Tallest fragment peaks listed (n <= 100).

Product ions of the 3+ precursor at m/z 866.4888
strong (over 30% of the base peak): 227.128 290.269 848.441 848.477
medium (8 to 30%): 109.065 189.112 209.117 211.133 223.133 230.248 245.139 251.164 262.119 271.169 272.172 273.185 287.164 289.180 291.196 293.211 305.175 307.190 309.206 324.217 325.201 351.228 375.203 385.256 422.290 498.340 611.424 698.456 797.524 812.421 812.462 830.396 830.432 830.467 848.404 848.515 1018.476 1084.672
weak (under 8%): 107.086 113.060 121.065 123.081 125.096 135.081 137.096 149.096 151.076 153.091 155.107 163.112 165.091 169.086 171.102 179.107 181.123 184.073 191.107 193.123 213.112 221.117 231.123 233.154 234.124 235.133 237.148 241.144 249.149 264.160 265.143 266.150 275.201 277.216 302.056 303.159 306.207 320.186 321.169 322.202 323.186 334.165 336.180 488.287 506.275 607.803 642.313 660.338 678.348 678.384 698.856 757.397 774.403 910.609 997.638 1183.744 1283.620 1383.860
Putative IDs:
1. NFLLQQC[Carbamidomethyl]NPVSLVSSLVSIILPR - probable, 90%
PTMs: carbamidomethylation on C7 | Elemental formula: C117H197N31O33S | Calculated monoisotopic mass: 2596.4411 Da | Mass error: +1.3 ppm | Intensity explained: 19% | Cleavages seen: 15 of 22 | Observed mass: 2596.445 Da | Order not shown by the fragments: N1-F2, Q5-N8, P9-V10, S11-L12, P22-R23
Identified fragments: 234.124 (a2) | 262.119 (b2) | 272.172 (y2) | 375.203 (b3) | 385.256 (y3) | 488.287 (b4) | 498.340 (y4) | 611.424 (y5) | 698.456 (y6) | 797.524 (y7) | 910.609 (y8) | 997.638 (y9) | 1018.476 (b8) | 1084.672 (y10) | 1183.744 (y11) | 1283.620 (b11-H2O) | 1383.860 (y13)

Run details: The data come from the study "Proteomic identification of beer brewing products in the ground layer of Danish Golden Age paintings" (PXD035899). Canvas samples extracted in GuHCl/TCEP/CAA/Tris at 80°C, LysC then trypsin digestion, C18 stage-tip cleanup; nanoLC C18 77 min gradient, DDA on Q Exactive HF (pilot top12, main top10) or Q Exactive HF-X. Proteins were proteolysed with trypsin. Instrument = Q Exactive HF; fragmentation = HCD.